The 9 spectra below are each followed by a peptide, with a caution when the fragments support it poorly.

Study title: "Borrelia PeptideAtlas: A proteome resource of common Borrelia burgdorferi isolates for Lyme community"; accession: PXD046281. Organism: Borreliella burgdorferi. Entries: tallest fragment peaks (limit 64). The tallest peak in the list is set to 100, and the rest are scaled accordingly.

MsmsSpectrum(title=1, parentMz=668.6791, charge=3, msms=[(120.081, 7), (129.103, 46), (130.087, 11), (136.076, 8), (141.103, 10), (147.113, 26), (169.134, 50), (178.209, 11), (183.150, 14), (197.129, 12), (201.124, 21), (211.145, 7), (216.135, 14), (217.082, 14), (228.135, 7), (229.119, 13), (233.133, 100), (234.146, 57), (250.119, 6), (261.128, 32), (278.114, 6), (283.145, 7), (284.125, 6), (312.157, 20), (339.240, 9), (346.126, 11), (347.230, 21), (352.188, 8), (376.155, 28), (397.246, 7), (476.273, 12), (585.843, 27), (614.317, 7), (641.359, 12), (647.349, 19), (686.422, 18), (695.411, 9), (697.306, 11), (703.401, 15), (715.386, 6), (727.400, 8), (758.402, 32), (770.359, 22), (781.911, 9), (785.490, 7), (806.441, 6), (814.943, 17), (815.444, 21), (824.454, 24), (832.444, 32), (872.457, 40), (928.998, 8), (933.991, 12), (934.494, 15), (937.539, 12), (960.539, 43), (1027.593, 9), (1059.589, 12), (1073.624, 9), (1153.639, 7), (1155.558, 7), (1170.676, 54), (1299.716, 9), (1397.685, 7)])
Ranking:
  M(ox)LDLSEEPIKENIEISK (firm)
Mods: oxidation on M1
Theoretical neutral mass: 2003.0133 Da
Backbone bonds with an ion: 14 of 16
Neutral mass: 2003.015 Da
Peaks accounted for:
129.10  y1-H2O
130.09  y1-NH3
147.11  y1
183.15  internal PI-CO
197.13  b2-CH4SO
201.12  internal LS
211.15  internal PI
216.14  y2-H2O
217.08  internal SE
228.14  internal NI
229.12  internal LD
233.13  a2
234.15  y2
261.13  b2
312.16  b3-CH4SO
339.24  internal PIK
346.13  internal SEE
347.23  y3
376.16  b3
476.27  y4
585.84  y10²⁺
641.36  y11-H2O²⁺
647.35  prec-CH4SO³⁺
695.41  internal PIKENI
703.40  y6
758.40  y13²⁺
770.36  b7-CH4SO
814.94  y14²⁺
815.44  y14²⁺ M+1
832.44  y7
872.46  y15²⁺
929.00  y16²⁺
960.54  y8
1073.62  y9
1153.64  y10-NH3
1155.56  b10-NH3
1170.68  y10
1299.72  y11

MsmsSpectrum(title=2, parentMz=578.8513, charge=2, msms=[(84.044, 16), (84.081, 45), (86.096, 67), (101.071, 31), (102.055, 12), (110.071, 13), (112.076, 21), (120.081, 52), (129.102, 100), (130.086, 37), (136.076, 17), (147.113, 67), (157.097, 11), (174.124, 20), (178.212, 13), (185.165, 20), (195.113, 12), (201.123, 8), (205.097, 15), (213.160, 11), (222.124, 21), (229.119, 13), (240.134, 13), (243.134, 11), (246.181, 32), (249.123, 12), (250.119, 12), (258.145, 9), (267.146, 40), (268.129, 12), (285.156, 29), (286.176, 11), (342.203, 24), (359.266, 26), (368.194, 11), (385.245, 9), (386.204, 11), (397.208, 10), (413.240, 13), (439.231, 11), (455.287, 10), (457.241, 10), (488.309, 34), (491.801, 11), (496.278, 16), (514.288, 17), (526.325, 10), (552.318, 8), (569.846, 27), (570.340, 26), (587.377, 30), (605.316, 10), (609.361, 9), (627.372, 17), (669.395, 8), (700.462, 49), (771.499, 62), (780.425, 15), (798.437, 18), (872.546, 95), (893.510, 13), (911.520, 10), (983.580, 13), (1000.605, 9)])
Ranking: no peptide assigned
Neutral mass: 1155.688 Da

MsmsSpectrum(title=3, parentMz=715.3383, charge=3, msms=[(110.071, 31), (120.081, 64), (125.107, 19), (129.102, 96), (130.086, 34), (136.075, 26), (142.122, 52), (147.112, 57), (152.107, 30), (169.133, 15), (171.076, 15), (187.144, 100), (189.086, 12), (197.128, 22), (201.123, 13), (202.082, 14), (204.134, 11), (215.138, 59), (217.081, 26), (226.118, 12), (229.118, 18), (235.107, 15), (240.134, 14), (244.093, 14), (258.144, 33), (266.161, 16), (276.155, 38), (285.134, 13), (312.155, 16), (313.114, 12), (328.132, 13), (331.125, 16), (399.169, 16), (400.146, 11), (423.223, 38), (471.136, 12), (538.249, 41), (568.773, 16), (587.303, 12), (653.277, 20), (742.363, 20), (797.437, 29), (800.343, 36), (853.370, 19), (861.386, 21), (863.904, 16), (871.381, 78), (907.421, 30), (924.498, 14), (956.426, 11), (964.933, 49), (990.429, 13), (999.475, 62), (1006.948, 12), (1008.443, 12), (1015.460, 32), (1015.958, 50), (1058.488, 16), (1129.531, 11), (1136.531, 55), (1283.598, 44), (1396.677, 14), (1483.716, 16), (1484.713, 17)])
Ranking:
  LTDSNESLFHKAFDDFEK selected as M+1 (good)
Mods: none
Theoretical neutral mass: 2141.9906 Da
Backbone bonds with an ion: 16 of 17
Neutral mass: 2142.993 Da (M+1 peak)
Peaks accounted for:
110.07  imm. H
120.08  imm. F
129.10  y1-H2O
130.09  y1-NH3
147.11  y1
187.14  a2
189.09  internal TD-CO
197.13  b2-H2O
201.12  internal SL
202.08  internal SN
215.14  b2
217.08  internal TD
244.09  internal NE
258.14  y2-H2O
266.16  internal HK
276.16  y2
285.13  internal FH
312.16  b3-H2O
313.11  internal SNE-H2O
331.13  internal SNE
423.22  y3
538.25  y4
568.77  y9²⁺
653.28  y5
742.36  y12²⁺
800.34  y6
853.37  y7-H2O
863.90  y14²⁺
871.38  y7
907.42  y15²⁺
956.43  y16-NH3²⁺
964.93  y16²⁺
990.43  b9-NH3
999.48  y8
1006.95  y17-NH3²⁺
1015.46  y17²⁺
1015.96  y17²⁺ M+1
1136.53  y9
1283.60  y10
1396.68  y11
1483.72  y12
1484.71  y12 M+1

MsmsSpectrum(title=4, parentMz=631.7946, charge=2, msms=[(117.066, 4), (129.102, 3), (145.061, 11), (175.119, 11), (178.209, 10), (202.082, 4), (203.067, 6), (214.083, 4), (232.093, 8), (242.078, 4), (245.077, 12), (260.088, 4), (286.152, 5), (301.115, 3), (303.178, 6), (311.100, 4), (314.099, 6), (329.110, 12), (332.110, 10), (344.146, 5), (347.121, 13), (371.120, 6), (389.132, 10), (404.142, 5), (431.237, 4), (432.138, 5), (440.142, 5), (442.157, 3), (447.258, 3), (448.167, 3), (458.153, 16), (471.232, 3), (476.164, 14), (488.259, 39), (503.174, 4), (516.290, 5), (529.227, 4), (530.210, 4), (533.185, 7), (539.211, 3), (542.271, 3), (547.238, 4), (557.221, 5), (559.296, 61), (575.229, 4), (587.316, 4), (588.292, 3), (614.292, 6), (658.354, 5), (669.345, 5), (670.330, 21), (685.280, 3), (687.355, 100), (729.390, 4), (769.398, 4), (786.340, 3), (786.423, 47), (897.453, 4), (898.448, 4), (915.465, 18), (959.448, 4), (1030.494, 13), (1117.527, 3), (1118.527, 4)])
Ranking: unidentified
Neutral mass: 1261.575 Da

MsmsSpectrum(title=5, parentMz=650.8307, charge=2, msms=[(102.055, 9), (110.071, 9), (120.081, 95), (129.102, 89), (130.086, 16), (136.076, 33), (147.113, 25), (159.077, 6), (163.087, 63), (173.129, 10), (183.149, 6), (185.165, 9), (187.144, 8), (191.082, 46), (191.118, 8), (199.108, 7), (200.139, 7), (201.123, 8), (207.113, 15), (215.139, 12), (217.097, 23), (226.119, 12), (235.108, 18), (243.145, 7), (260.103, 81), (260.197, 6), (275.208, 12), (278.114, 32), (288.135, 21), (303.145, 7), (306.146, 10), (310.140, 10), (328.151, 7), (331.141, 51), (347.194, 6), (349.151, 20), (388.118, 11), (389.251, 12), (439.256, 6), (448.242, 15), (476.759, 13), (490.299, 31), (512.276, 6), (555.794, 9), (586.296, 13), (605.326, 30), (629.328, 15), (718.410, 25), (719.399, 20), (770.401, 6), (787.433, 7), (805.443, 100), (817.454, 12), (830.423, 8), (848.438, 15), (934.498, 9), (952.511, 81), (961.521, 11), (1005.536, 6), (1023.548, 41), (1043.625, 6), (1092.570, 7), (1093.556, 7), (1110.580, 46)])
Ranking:
  (ac)-FSAFSLDTNKK selected as M+1 (good)
Mods: acetylation on the N-terminus
Theoretical neutral mass: 1298.6507 Da
Backbone bonds with an ion: 10 of 10
Neutral mass: 1299.647 Da (M+1 peak)
Peaks accounted for:
120.08  imm. F
129.10  y1-H2O
130.09  y1-NH3
147.11  y1
159.08  internal SA
173.13  internal SL-CO
201.12  internal SL
207.11  internal FS-CO
217.10  internal FS-H2O
235.11  internal FS
243.15  internal NK
275.21  y2
288.14  internal SAF-H2O
306.15  internal SAF
389.25  y3
476.76  y8²⁺
490.30  y4
512.28  y9²⁺
555.79  y10²⁺
605.33  y5
718.41  y6
787.43  y7-H2O
805.44  y7
934.50  y8-H2O
952.51  y8
1005.54  y9-H2O
1023.55  y9
1092.57  y10-H2O
1093.56  y10-NH3
1110.58  y10

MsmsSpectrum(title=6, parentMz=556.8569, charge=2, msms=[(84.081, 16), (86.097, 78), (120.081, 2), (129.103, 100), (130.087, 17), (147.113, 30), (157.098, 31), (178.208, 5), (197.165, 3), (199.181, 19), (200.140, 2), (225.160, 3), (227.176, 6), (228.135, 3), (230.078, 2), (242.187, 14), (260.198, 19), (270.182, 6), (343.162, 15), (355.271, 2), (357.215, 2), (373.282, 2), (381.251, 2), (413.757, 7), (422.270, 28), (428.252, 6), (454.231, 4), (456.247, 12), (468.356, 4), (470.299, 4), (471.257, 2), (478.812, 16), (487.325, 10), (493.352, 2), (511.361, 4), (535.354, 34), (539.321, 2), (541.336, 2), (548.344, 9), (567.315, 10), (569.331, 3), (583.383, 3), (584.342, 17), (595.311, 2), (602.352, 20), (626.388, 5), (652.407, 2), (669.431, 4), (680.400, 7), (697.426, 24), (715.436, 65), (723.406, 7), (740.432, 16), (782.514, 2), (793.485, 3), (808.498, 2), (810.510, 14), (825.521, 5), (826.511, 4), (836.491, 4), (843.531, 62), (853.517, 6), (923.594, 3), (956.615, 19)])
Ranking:
  (ac)-LIKIDNILK selected as M+1 (firm)
Mods: acetylation on the N-terminus
Theoretical neutral mass: 1110.7012 Da
Backbone bonds with an ion: 8 of 8
Neutral mass: 1111.699 Da (M+1 peak)
Peaks accounted for:
84.08  imm. K-NH3
86.10  imm. L/I
129.10  y1-H2O
130.09  y1-NH3
147.11  y1
199.18  internal IL-CO
200.14  internal NI-CO
227.18  internal IL
228.14  internal NI
230.08  internal DN
242.19  y2-H2O
260.20  y2
343.16  internal IDN
355.27  y3-H2O
357.22  internal KID
373.28  y3
413.76  y7-NH3²⁺
422.27  y7²⁺
456.25  internal IDNI
470.30  y4-NH3
471.26  internal KIDN
478.81  y8²⁺
487.33  y4
584.34  y5-H2O
602.35  y5
697.43  y6-H2O
715.44  y6
825.52  y7-H2O
826.51  y7-NH3
843.53  y7
956.62  y8

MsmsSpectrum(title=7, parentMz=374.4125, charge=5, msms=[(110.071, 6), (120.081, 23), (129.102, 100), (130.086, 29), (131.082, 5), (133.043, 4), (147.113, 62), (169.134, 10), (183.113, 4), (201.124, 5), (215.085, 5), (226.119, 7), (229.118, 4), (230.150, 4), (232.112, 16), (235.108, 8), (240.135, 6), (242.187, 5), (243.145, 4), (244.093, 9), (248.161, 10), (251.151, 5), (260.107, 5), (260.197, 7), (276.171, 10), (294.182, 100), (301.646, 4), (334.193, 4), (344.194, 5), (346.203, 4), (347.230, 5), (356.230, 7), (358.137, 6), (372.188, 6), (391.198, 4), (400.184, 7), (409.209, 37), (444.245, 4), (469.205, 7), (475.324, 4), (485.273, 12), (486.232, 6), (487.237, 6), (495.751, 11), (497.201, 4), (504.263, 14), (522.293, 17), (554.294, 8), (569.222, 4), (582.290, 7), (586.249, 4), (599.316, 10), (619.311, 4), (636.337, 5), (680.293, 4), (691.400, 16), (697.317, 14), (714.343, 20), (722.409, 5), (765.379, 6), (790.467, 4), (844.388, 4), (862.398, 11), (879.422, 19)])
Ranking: no confident match
Neutral mass: 1867.026 Da

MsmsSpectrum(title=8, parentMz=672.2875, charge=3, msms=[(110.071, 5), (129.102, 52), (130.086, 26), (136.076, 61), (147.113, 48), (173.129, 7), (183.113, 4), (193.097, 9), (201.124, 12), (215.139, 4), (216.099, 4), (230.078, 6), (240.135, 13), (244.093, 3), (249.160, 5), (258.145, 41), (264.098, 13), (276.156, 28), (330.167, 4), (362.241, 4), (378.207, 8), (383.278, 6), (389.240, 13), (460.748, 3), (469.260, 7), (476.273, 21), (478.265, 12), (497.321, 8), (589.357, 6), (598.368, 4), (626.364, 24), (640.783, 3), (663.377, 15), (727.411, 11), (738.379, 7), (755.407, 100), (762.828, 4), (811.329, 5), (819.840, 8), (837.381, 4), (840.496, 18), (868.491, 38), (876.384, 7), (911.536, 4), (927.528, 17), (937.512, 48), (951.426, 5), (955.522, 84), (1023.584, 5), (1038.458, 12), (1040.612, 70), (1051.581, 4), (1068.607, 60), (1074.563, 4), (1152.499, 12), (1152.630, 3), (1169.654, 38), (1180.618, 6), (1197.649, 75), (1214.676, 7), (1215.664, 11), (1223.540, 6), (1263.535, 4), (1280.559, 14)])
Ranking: none found
Neutral mass: 2013.841 Da

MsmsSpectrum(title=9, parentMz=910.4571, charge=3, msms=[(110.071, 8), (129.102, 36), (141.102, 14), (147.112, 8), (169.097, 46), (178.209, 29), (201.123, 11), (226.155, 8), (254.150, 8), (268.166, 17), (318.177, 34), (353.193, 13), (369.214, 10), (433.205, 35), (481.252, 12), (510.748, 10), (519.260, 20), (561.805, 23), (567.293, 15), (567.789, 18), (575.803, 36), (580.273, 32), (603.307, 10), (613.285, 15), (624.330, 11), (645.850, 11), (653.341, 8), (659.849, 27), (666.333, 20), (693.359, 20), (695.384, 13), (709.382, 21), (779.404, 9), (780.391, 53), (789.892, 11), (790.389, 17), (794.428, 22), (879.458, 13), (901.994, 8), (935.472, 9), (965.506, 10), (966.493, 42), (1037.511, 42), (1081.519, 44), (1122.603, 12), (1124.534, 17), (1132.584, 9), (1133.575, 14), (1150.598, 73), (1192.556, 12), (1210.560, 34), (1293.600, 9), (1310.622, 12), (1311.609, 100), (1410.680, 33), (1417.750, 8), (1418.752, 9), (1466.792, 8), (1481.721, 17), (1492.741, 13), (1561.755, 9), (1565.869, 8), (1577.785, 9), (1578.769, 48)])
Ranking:
  KSHQNAKQDLPAVTEDSVSLFN(deam)GNK selected as M+1 (good)
Mods: deamidation on N22
Theoretical neutral mass: 2727.3464 Da
Backbone bonds with an ion: 19 of 24
Neutral mass: 2728.349 Da (M+1 peak)
Peaks accounted for:
110.07  imm. H
129.10  y1-H2O
141.10  internal PA-CO
147.11  y1
169.10  internal PA
201.12  internal VT
268.17  internal PAV
318.18  y3
353.19  b3
369.21  internal PAVT
433.21  y4
481.25  b4
510.75  b9-NH3²⁺
519.26  b9²⁺
567.29  b10-NH3²⁺
567.79  b10-NH3²⁺ M+1
575.80  b10²⁺
580.27  y5
613.29  internal PAVTED
624.33  b11²⁺
659.85  b12²⁺
666.33  b6
693.36  y6
709.38  b13²⁺
780.39  y7
789.89  y15²⁺
790.39  y15²⁺ M+1
794.43  b7
879.46  y8
966.49  y9
1037.51  b9
1081.52  y10
1122.60  a10
1132.58  b10-H2O
1133.58  b10-NH3
1150.60  b10
1192.56  y11-H2O
1210.56  y11
1293.60  y12-H2O
1311.61  y12
1410.68  y13
1417.75  b13
1418.75  b13 M+1
1481.72  y14
1561.76  y15-NH3
1578.77  y15